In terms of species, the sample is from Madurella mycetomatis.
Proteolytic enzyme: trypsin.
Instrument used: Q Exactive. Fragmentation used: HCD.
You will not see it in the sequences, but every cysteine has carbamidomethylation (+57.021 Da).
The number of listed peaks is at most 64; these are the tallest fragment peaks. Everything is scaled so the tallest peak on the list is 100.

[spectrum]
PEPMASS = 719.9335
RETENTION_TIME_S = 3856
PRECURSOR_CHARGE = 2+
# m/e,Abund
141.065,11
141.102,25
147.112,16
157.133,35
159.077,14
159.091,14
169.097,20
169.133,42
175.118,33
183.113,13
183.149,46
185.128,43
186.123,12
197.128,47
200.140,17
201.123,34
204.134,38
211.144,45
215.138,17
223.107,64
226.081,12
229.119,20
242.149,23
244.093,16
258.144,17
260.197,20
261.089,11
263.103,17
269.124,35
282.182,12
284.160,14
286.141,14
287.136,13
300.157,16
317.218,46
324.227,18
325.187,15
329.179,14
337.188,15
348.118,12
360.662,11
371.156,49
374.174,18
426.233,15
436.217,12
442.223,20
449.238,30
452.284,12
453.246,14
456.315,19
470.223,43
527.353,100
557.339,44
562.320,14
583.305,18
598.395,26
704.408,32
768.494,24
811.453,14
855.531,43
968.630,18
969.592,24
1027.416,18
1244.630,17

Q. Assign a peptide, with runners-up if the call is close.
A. {"ALGTQISGLAPILGK": "99%"}

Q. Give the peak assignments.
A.
y1 147.112
a2 157.133
b2 185.128
y2-H2O 186.123
y2 204.134
b3 242.149
internal ISG 258.144
internal GTQ-H2O 269.124
internal LAP 282.182
internal GTQ 287.136
y3 317.218
internal PIL 324.227
b4-H2O 325.187
internal QIS 329.179
b5-H2O 453.246
y5 527.353
y6 598.395
y8 768.494
y9 855.531

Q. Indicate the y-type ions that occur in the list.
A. y1, y2, y3, y5, y6, y8 and y9.